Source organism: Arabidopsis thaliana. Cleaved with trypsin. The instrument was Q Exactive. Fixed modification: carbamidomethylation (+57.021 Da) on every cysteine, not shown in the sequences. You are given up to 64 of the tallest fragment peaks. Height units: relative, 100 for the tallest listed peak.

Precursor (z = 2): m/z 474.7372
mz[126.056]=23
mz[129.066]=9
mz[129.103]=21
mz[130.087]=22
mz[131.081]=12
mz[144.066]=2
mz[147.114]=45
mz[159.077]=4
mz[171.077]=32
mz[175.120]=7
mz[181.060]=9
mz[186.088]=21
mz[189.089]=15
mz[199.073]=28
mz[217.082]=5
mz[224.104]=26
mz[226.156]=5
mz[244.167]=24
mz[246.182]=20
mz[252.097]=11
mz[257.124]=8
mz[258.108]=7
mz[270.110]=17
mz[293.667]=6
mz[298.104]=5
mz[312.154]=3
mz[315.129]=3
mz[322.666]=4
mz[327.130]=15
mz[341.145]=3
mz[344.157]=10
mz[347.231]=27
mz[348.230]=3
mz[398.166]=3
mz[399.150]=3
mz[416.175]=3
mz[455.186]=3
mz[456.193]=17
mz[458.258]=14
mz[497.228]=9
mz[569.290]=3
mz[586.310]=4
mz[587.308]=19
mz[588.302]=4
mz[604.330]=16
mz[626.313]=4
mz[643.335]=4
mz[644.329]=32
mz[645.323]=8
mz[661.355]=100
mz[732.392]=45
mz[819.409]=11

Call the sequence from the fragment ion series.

Charge 2+ and m/z 474.7372 put the neutral mass of the precursor at 947.460 Da.

y ions read from the C-terminal end; the starting point is water plus a proton (19.018):
y1 147.114: +128.096 = K
y2 246.182: +99.068 = V
y3 347.231: +101.049 = T
y5 604.330: +257.099 = possibly A + W, or C(+57.02) + P, or E + Q (order not shown)
y6 661.355: +57.025 = G
y7 732.392: +71.037 = A
y8 819.409: +87.017 = S
From: last y ion; to: whole peptide (MH+); difference: 129.06 = E

Combined: ESAG<257.099>TVK. These steps give only the mass of each gap.

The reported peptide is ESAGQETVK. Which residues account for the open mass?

- QE: calculated 257.101, observed 257.099
Peptide mass: 947.456 Da (calculated).

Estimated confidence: 0.99
Ions assigned: 661.355 y6+, 147.114 y1+, 732.392 y7+, 644.329 y6-NH3+, 199.073 b2-H2O+, 347.231 y3+, 130.087 y1-NH3+, 186.088 internal GQ, 129.103 y1-H2O+, 246.182 y2+, 587.308 y5-NH3+, 270.110 b3-H2O+, 604.330 y5+, 189.089 a2+, 327.130 b4-H2O+, 458.258 y4-H2O+, 131.081 internal SA-CO, 819.409 y8+, 344.157 internal SAGQ, 129.066 internal AG, 257.124 internal AGQ, 258.108 internal QE, 293.667 y5-H2O++, 217.082 b2+, 159.077 internal SA, 322.666 y6-NH3++, 643.335 y6-H2O+, 455.186 b5-H2O+, 315.129 internal GQE